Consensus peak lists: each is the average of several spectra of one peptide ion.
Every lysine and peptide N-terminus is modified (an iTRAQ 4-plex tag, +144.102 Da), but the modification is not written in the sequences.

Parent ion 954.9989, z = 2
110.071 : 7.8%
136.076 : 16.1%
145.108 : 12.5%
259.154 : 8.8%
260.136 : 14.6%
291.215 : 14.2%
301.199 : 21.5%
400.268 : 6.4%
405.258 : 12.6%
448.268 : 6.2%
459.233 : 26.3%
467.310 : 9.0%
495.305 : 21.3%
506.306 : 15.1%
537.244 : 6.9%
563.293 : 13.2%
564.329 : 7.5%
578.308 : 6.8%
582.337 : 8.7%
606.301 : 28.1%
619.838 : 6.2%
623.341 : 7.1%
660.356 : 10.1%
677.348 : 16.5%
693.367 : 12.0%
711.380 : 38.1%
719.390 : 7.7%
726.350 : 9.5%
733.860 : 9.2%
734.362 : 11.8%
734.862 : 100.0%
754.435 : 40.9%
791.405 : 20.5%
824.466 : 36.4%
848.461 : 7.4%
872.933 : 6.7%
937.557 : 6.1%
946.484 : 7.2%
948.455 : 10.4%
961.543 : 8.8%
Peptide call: NAEFINDIENVTNK
Probability: 0.99
Not ruled out: none in contention
Formula: C77[13C]6H133N21[15N]2O28; Backbone bonds with an ion: 9 of 13
Fragment matches:
ion	m/z
b4	606.301
b3	459.233
y3	506.306
y1	291.215
y2	405.258
tag ion	145.108
b7	948.455
b1	259.154
y7	961.543
b5	719.390
y6	848.461
prec-NH3++	946.484
a4	578.308

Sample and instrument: Material from Plasmodium falciparum was analysed. The data were collected using HCD fragmentation.